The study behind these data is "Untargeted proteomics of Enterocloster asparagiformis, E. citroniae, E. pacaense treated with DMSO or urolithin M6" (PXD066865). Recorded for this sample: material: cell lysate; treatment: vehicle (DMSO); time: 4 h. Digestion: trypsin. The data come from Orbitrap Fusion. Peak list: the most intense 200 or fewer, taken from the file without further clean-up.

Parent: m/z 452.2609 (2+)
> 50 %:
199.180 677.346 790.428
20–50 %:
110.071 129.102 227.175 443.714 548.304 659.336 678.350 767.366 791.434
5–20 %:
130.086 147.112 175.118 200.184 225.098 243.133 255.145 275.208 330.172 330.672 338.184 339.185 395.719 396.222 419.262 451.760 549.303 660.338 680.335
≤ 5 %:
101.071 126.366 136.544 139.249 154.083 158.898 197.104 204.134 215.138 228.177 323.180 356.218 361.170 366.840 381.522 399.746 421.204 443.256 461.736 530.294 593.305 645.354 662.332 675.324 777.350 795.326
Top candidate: ILEEGSKK
Probability correct: 0.99
Calculated mass: 902.5073 Da
Mass error: -0.1 ppm
Explained intensity: 71%
Bond coverage: 6 of 7
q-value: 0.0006
Order taken from the database: G5-S6
What each peak is: 147.112 -> y(1) | 275.208 -> y(2) | 419.262 -> y(4) | 548.304 -> y(5) | 677.346 -> y(6) | 790.428 -> y(7) | 395.719 -> y(7)++ | 227.175 -> b(2) | 356.218 -> b(3) | 129.102 -> y(1)-H2O | 130.086 -> y(1)-NH3 | 530.294 -> y(5)-H2O | 659.336 -> y(6)-H2O | 330.172 -> y(6)-H2O++ | 199.180 -> a(2) | 443.256 -> precursor-H2O++ | 215.138 -> LE-CO internal | 243.133 -> LE internal | 200.184 -> a(2) iso1 | 228.177 -> b(2) iso1 | 330.672 -> y(6)-H2O++ iso1 | 396.222 -> y(7)++ iso1 | 549.303 -> y(5) iso1 | 660.338 -> y(6)-H2O iso1 | 678.350 -> y(6) iso1 | 791.434 -> y(7) iso1